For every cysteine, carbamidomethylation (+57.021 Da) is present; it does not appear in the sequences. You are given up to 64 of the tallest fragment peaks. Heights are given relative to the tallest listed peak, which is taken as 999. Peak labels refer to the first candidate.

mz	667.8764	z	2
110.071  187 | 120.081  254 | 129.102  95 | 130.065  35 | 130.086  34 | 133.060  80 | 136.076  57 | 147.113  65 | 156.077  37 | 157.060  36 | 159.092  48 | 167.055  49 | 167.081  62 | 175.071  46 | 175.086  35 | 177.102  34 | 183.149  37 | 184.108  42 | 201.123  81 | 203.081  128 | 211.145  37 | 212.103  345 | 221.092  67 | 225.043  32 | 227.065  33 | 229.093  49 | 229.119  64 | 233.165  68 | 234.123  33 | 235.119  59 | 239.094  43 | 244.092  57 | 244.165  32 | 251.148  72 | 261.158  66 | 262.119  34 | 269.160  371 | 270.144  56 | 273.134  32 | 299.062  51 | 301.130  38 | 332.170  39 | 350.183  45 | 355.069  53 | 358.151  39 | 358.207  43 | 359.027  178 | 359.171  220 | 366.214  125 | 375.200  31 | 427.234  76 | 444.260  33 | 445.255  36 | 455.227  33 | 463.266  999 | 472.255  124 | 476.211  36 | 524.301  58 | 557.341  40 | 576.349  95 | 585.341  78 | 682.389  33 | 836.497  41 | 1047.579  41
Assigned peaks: Imm-H at 110.071, Imm-F at 120.081, b2-H2O at 157.060, b2 at 175.071, int IP-CO at 183.149, int PN-CO at 184.108, int SI at 201.123, int IP at 211.145, int PN at 212.103, int FL-CO at 233.165, int NF-CO at 234.123, int PH at 235.119, y2-H2O at 251.148, int FL at 261.158, int NF at 262.119, y2 at 269.160, b3-H2O at 270.144, int PPH at 332.170, int PNF at 359.171, y3 at 366.214, int NFL at 375.200, y4-H2O at 445.255, y4 at 463.266, int IPNF at 472.255, y9²⁺ at 524.301, y5 at 576.349, int PNFLL at 585.341, int PNFLLP at 682.389, y7 at 836.497
Possible peptides:
  SSIPNFLLPPHL | near certain
Modified residues: none | Precursor error: -0.9 ppm | Bond coverage: 7 of 11 | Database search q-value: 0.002 | Termini: one end was not made by the enzyme | Residues the ladder does not order: P4-N5, F6-L7, H11-L12

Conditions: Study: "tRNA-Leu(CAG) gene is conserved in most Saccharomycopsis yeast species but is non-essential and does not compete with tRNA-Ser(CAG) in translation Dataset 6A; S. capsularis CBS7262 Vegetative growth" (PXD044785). The sample was taken from Saccharomycopsis capsularis. The sample: strain: CBS7262; material: cells; time: vegetative growth, 3 days; medium: YPD agar. Proteins were subjected to digestion with trypsin. The instrument was Q Exactive, and the fragmentation method was HCD.